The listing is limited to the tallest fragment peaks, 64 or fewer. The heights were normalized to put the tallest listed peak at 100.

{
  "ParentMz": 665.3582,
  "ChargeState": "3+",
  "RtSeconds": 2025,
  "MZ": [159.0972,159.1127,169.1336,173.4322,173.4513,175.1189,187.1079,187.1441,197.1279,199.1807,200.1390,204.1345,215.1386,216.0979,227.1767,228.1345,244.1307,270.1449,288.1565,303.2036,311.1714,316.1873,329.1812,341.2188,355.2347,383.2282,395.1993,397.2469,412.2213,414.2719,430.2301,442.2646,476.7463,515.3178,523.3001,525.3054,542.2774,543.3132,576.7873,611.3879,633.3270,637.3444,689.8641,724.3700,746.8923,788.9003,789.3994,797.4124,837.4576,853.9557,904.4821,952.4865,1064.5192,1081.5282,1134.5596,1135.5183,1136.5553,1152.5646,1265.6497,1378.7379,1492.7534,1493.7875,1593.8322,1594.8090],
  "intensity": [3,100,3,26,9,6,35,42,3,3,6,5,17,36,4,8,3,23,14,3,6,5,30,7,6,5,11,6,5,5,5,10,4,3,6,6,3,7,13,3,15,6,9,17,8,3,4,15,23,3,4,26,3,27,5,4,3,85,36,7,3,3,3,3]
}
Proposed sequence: SVTITNLIAEDLSNKGYR
Confidence: very strong
Modifications: none | Chemical formula: C86H144N24O30 | Bond coverage: 15 of 17 | From protein: Nucleotide-binding protein CD630_34000 (CD630_34000, Q180P8) | Protein positions: 257-274 | Measured neutral mass: 1993.053 Da | Residues the ladder does not order: S1-V2, G16-Y17
Assigned peaks: 159.1127 a2+ | 175.1189 y1+ | 187.1079 b2+ | 187.1441 TI-CO internal | 197.1279 TI-H2O internal | 199.1807 LI-CO internal | 200.1390 NL-CO internal | 215.1386 TI internal | 216.0979 TN internal | 227.1767 LI internal | 228.1345 NL internal | 270.1449 b3-H2O+ | 288.1565 b3+ | 311.1714 ITN-H2O internal | 316.1873 TIT internal | 329.1812 ITN internal | 341.2188 NLI internal | 383.2282 b4-H2O+ | 395.1993 y3+ | 430.2301 TITN internal | 442.2646 ITNL internal | 476.7463 y8++ | 523.3001 y4+ | 576.7873 y10++ | 633.3270 y11++ | 637.3444 y5+ | 689.8641 y12++ | 724.3700 y6+ | 746.8923 y13++ | 788.9003 y14-NH3++ | 789.3994 y14-NH3++ isotope | 797.4124 y14++ | 837.4576 y7+ | 853.9557 y15++ | 904.4821 y16++ | 952.4865 y8+ | 1081.5282 y9+ | 1134.5596 y10-H2O+ | 1152.5646 y10+ | 1265.6497 y11+ | 1378.7379 y12+ | 1593.8322 y14+

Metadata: The biological material was derived from Clostridioides difficile 630. Digestion was done with trypsin. The fragmentation method was HCD, and the measurements were made on Orbitrap Fusion.